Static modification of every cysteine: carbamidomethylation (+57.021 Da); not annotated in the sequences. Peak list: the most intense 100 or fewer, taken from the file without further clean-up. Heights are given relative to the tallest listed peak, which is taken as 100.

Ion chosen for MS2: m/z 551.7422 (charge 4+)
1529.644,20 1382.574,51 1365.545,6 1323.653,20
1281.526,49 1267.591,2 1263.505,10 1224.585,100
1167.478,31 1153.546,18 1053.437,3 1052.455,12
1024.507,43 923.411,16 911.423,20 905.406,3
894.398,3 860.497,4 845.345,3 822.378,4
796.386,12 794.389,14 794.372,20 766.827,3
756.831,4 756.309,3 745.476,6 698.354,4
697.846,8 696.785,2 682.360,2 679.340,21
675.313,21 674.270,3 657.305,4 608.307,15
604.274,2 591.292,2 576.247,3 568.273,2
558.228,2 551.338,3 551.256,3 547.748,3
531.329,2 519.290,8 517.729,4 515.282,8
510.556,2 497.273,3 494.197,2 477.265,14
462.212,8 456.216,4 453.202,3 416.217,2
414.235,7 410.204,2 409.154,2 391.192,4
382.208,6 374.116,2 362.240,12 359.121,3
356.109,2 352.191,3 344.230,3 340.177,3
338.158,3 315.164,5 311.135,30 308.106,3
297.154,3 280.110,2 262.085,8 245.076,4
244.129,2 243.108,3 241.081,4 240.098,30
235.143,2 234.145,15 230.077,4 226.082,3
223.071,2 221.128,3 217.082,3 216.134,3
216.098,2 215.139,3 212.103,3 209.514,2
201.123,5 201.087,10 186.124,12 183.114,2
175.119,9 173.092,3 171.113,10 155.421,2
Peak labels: 183.114 = VT-18 internal | 186.124 = b2 | 201.123 = VT internal | 216.098 = TN internal | 216.134 = y2-18 | 217.082 = DE-28 internal | 230.077 = ND internal | 234.145 = y2 | 244.129 = DK internal | 245.076 = DE internal | 262.085 = TC internal | 280.110 = CF-28 internal | 297.154 = b3-18 | 308.106 = CF internal | 315.164 = b3 | 338.158 = b6^2 | 340.177 = y6^2 | 344.230 = y3-18 | 356.109 = DEE-18 internal | 359.121 = NDE internal | 362.240 = y3 | 374.116 = DEE internal | 409.154 = TCF internal | 414.235 = b4 | 453.202 = y8-18^2 | 462.212 = b8^2 | 477.265 = y4 | 497.273 = b5-18 | 510.556 = y13^3 | 515.282 = b5 | 517.729 = y9-18^2 | 608.307 = y5 | 657.305 = b6-18 | 675.313 = b6 | 679.340 = y6 | 696.785 = b12-18^2 | 756.309 = y13-18^2 | 794.372 = y7 | 794.389 = a7 | 822.378 = b7 | 845.345 = y14^2 | 905.406 = b8-18 | 1052.455 = y9 | 1167.478 = y10 | 1263.505 = y11-18 | 1281.526 = b11 | 1365.545 = y12-17 | 1382.574 = y12 | 1529.644 = y13
Leading candidate: GKEVTCFTNDEEDAMDKSK
Posterior probability: 0.99
Not ruled out: -
Chemical formula: C89H142N24O37S2 | Matched intensity: 50% | Backbone bonds with an ion: 16 of 18 | Species: Nematostella vectensis | Measured neutral mass: 2202.940 Da | Residues whose order the peaks leave open: G1-K2, S18-K19

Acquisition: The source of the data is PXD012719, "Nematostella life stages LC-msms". Biological source: Nematostella vectensis. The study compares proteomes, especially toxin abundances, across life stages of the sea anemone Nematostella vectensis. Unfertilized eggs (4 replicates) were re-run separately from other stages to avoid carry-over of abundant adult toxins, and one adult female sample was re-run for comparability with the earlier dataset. The proteins underwent trypsin digestion. Mass spectrometer: Q Exactive. Fragment peaks have been charge-reduced to 1+ wherever their charge could be determined.